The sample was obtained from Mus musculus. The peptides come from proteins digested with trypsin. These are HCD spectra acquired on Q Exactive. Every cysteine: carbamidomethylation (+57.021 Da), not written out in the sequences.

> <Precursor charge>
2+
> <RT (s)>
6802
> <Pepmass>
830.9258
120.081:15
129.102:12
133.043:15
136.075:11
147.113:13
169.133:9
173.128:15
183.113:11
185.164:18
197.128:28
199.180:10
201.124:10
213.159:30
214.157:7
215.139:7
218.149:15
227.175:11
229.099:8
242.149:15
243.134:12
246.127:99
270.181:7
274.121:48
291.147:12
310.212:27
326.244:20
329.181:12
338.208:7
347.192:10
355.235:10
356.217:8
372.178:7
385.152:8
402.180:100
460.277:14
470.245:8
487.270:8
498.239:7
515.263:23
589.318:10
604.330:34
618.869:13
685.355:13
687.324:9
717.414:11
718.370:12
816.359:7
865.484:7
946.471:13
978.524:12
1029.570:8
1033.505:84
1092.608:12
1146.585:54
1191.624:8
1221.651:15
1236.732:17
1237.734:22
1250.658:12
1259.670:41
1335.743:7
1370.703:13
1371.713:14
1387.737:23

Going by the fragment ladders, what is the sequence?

Precursor neutral mass is 1659.837 Da (m/z 830.9258, charge state 2+).

y ladder, read from the C-terminal end, beginning with water plus a proton (19.018):
y1 147.113: +128.095 = K
y2 218.149: +71.036 = A
y3 347.192: +129.043 = E
y4 460.277: +113.085 = L/I
y5 589.318: +129.041 = E
y(n) 946.471: +357.153 = an unread stretch
y(n) 1033.505: +87.034 = S
y(n) 1146.585: +113.080 = L/I
y(n) 1259.670: +113.085 = L/I
y(n) 1387.737: +128.067 = Q
MH+ minus the last y ion: 273.11 = a gap that fits C(+57.02) + L/I, or S + W (order open)

Take a proton (1.007) as the start and read the b series from the N-terminus:
b2 274.121: +273.114 = a gap that fits C(+57.02) + L/I, or S + W (order open)
b3 402.180: +128.059 = Q
b4 515.263: +113.083 = L/I

Putting the steps together: <gap 273.114>QLLS<gap 357.153>ELEAK. This is not a full sequence. Any L could be I.

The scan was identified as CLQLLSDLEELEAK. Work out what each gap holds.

The gap of 273.114 is C(cam)L, calculated 273.115.
The gap of 357.153 is DLE, calculated 357.154.
The whole peptide comes to 1659.839 Da, against 1659.837 measured.

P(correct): 0.99
Ions assigned: 129.102 y1-H2O, 133.043 a1, 147.113 y1, 199.180 internal-LL-CO, 201.124 y2-NH3, 214.157 internal-LQ-CO, 215.139 internal-LE-CO, 218.149 y2, 227.175 internal-LL, 242.149 internal-LQ, 243.134 internal-LE, 246.127 a2, 274.121 b2, 329.181 y3-H2O, 347.192 y3, 355.235 internal-LQL, 372.178 internal-LEE, 385.152 b3-NH3, 402.180 b3, 460.277 y4, 487.270 a4, 498.239 b4-NH3, 515.263 b4, 589.318 y5, 946.471 y8, 1033.505 y9, 1146.585 y10, 1259.670 y11, 1370.703 y12-NH3, 1371.713 y12-NH3 M+1, 1387.737 y12
Looks chimeric with: LVLLELNFLPTTGTK/2 at m/z 829.99, with 213.159 b2, 326.244 b3, 604.330 y6, 717.414 y7, 978.524 y9